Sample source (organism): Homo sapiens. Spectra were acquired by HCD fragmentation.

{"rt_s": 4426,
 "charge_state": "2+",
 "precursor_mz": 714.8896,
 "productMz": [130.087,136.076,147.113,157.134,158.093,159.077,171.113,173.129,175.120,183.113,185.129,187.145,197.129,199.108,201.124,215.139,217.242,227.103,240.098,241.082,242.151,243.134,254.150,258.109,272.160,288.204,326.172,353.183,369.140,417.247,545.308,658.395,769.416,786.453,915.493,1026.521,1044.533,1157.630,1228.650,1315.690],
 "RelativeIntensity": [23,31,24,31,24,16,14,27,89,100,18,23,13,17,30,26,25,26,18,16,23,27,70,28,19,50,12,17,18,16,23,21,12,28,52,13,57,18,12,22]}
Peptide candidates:
1. ISALEEQLQQ[Deamidated]IR	95%
Theoretical neutral mass: 1427.7620 Da
Precursor mass error: +1.8 ppm
Share of listed intensity explained: 77%
Order taken from the database: none
Marked peaks:
* 157.134 = internal-AL-28
* 158.093 = y1-17
* 159.077 = internal-SA
* 173.129 = a2
* 175.120 = y1
* 183.113 = b2-18
* 185.129 = internal-AL
* 201.124 = b2
* 215.139 = internal-LE-28
* 240.098 = internal-EQ-18
* 242.151 = internal-QL
* 243.134 = internal-LE
* 254.150 = b3-18
* 258.109 = internal-EQ
* 272.160 = b3
* 288.204 = y2
* 417.247 = y3
* 545.308 = y4
* 658.395 = y5
* 769.416 = y6-17
* 786.453 = y6
* 915.493 = y7
* 1026.521 = y8-18
* 1044.533 = y8
* 1157.630 = y9
* 1228.650 = y10
* 1315.690 = y11